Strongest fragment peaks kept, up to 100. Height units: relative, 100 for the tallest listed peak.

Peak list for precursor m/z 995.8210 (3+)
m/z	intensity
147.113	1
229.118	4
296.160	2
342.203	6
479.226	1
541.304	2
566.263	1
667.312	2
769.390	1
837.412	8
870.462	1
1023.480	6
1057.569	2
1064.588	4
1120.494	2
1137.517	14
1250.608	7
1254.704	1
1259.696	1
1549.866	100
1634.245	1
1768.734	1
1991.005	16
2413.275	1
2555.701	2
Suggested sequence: QLSQQLNGLVSESTSYINGEGLTSSNMK
ID confidence: 90%
Precursor error: +0.5 ppm; Share of listed intensity explained: 24%; Taxon: Mus musculus; Precursor neutral mass: 2984.441 Da; Stretches of unproven order: Q1-Y16, G19-E20, G21-L22, S25-M27
Fragment assignments:
m/z 147.113: y_1+
m/z 479.226: y_4+
m/z 566.263: y_5+
m/z 667.312: y_6+
m/z 837.412: y_8+
m/z 1023.480: y_10+
m/z 1137.517: y_11+
m/z 1250.608: y_12+
m/z 1120.494: y_11-NH3+
m/z 1064.588: b_10-NH3+

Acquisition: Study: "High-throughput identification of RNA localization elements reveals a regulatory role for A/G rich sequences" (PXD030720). Species of origin: Mus musculus. Experimental condition: material: RNA pull-down eluate from differentiated neuronal cell lysate; extract: desthiobiotinylated RNA affinity purification. Digestion of the proteins employed trypsin. The data come from Q Exactive HF. The peak lists were processed by MaxQuant, which moves fragments of known charge to their 1+ m/z.